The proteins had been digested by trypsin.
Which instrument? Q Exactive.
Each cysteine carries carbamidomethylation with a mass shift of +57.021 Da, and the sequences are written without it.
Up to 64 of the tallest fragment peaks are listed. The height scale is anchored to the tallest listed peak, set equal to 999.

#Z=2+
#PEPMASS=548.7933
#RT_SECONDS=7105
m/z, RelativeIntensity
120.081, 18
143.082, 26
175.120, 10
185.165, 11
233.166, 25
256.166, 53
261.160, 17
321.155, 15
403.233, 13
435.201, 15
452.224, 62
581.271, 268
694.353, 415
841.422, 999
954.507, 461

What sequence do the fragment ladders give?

The precursor at m/z 548.7933, charge 2+, has a neutral mass of 1095.572 Da.

The y ladder begins at 19.018 (water plus a proton) and is read from the C-terminus:
y1 175.120: +156.102 = R
y3 452.224: +277.104 = a gap, perhaps N + Y
y4 581.271: +129.047 = E
y5 694.353: +113.082 = L/I
y6 841.422: +147.069 = F
y7 954.507: +113.085 = L/I
How far from the last y ion to MH+? 142.07 = maybe A + A

From a start of one proton (1.007), the b ions read from the N-terminal end:
b? 143.082: +142.075 = maybe A + A
b? 256.166: +113.084 = L/I
b? 403.233: +147.067 = F

Partial sequence: [142.075 Da]LFLE[277.104 Da]R. Leu and Ile weigh the same, so both are written L.

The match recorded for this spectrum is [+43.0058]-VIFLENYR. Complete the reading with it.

The gap of 142.075 is [+43.0058]-V, calculated 142.074.
The gap of 277.104 is NY, calculated 277.106.
Whole peptide: calculated 1095.571 Da, measured 1095.572.

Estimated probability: 0.90
Assigned peaks: immonium F (120.081); b1 (143.082); y1 (175.120); internal IF-CO (233.166); b2 (256.166); internal IF (261.160); y2-NH3 (321.155); b3 (403.233); y3-NH3 (435.201); y3 (452.224); y4 (581.271); y5 (694.353); y6 (841.422); y7 (954.507)